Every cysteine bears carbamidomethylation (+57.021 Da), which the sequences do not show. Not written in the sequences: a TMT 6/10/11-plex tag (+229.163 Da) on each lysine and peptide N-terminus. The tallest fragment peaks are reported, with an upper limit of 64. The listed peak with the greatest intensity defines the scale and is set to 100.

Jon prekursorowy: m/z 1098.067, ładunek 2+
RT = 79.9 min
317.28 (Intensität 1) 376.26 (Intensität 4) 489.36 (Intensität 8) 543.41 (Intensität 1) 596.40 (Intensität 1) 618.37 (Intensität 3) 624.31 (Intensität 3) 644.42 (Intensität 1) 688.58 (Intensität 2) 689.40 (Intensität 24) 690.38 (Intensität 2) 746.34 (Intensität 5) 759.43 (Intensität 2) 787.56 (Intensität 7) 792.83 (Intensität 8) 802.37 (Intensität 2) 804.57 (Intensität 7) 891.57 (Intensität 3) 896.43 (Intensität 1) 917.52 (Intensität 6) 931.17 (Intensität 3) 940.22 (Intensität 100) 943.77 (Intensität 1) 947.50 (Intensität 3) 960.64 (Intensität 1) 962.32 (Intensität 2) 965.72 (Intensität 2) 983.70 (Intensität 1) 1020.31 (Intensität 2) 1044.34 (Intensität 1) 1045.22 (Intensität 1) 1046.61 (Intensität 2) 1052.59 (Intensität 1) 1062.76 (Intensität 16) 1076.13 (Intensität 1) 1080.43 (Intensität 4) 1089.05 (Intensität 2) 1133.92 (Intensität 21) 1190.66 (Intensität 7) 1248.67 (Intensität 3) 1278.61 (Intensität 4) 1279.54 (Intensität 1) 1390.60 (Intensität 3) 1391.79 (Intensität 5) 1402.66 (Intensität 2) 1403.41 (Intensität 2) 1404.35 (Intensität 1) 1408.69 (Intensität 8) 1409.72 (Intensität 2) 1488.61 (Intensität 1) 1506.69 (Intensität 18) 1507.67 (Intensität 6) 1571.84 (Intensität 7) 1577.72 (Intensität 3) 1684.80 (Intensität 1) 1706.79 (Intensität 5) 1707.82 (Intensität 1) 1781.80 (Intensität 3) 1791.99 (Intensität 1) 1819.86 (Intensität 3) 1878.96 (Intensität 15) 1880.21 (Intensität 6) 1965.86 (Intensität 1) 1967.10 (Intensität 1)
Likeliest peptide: SPPLYCDSEIDAELK 99%
Formula: C91[13C]8H157N19[15N]2O32S
Calculated monoisotopic mass: 2194.1233 Da
Share of listed intensity explained: 74%
Bond coverage: 13 of 14
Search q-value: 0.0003
Taxon: Homo sapiens
Observed mass: 2194.119 Da
Specificity: one end was not made by the enzyme
Residues whose order the peaks leave open: P3-L4
Identified fragments:
317.28 (Intensität 1)(?) 376.26 (Intensität 4)(y1) 489.36 (Intensität 8)(y2) 543.41 (Intensität 1)(?) 596.40 (Intensität 1)(?) 618.37 (Intensität 3)(y3) 624.31 (Intensität 3)(b4) 644.42 (Intensität 1)(?) 688.58 (Intensität 2)(?) 689.40 (Intensität 24)(y4) 690.38 (Intensität 2)(y4 M+1) 746.34 (Intensität 5)(?) 759.43 (Intensität 2)(a5) 787.56 (Intensität 7)(b5) 792.83 (Intensität 8)(?) 802.37 (Intensität 2)(?) 804.57 (Intensität 7)(y5) 891.57 (Intensität 3)(y13++) 896.43 (Intensität 1)(?) 917.52 (Intensität 6)(y6) 931.17 (Intensität 3)(y14-H2O++) 940.22 (Intensität 100)(y14++) 943.77 (Intensität 1)(?) 947.50 (Intensität 3)(b6) 960.64 (Intensität 1)(?) 962.32 (Intensität 2)(?) 965.72 (Intensität 2)(?) 983.70 (Intensität 1)(?) 1020.31 (Intensität 2)(?) 1044.34 (Intensität 1)(?) 1045.22 (Intensität 1)(?) 1046.61 (Intensität 2)(y7) 1052.59 (Intensität 1)(?) 1062.76 (Intensität 16)(b7) 1076.13 (Intensität 1)(?) 1080.43 (Intensität 4)(?) 1089.05 (Intensität 2)(?) 1133.92 (Intensität 21)(?) 1190.66 (Intensität 7)(?) 1248.67 (Intensität 3)(y9) 1278.61 (Intensität 4)(b9) 1279.54 (Intensität 1)(b9 M+1) 1390.60 (Intensität 3)(y10-H2O) 1391.79 (Intensität 5)(?) 1402.66 (Intensität 2)(?) 1403.41 (Intensität 2)(?) 1404.35 (Intensität 1)(?) 1408.69 (Intensität 8)(y10) 1409.72 (Intensität 2)(y10 M+1) 1488.61 (Intensität 1)(?) 1506.69 (Intensität 18)(b11) 1507.67 (Intensität 6)(b11 M+1) 1571.84 (Intensität 7)(y11) 1577.72 (Intensität 3)(b12) 1684.80 (Intensität 1)(?) 1706.79 (Intensität 5)(b13) 1707.82 (Intensität 1)(b13 M+1) 1781.80 (Intensität 3)(y13) 1791.99 (Intensität 1)(?) 1819.86 (Intensität 3)(b14) 1878.96 (Intensität 15)(y14) 1880.21 (Intensität 6)(?) 1965.86 (Intensität 1)(?) 1967.10 (Intensität 1)(?)

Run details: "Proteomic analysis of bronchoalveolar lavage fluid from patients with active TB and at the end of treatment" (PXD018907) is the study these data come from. Sample organism: Homo sapiens. For digestion, trypsin was used. Spectra from Orbitrap Fusion Lumos, fragmentation method CID. Fragment m/z values are accurate only to about 0.5.